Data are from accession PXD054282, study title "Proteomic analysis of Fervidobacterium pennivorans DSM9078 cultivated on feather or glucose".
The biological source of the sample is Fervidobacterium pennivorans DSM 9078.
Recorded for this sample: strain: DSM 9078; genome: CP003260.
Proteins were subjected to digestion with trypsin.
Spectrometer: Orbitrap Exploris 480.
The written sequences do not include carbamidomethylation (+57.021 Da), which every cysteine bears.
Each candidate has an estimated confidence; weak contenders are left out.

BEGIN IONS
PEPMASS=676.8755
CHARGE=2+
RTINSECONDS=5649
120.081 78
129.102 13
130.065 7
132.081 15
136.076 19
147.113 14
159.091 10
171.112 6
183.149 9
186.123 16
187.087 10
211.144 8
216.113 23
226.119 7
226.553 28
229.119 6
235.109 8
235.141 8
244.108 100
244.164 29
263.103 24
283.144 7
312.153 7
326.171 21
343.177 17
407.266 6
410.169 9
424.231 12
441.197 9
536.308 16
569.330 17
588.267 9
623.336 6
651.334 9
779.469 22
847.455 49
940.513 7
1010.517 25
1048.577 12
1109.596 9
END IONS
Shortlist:
#1 LGIEFAVYEALK (confidence 0.90)
PTMs: none
Theoretical neutral mass: 1351.7388 Da
Precursor mass error: -1.7 ppm
Intensity explained: 20%
Bond coverage: 4 of 11
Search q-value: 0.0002
Protein match: Bifunctional protein FolD (folD, H9UE70)
Position in protein: 54-65
Protein's organism: Fervidobacterium pennivorans
Precursor neutral mass: 1351.736 Da
Order not shown by the fragments: L1-G2, I3-E4, F5-V7, Y8-L11
Peaks accounted for: 120.081 [immonium F] | 136.076 [immonium Y] | 147.113 [y1] | 129.102 [y1-H2O] | 940.513 [y8] | 171.112 [b2] | 623.336 [y5]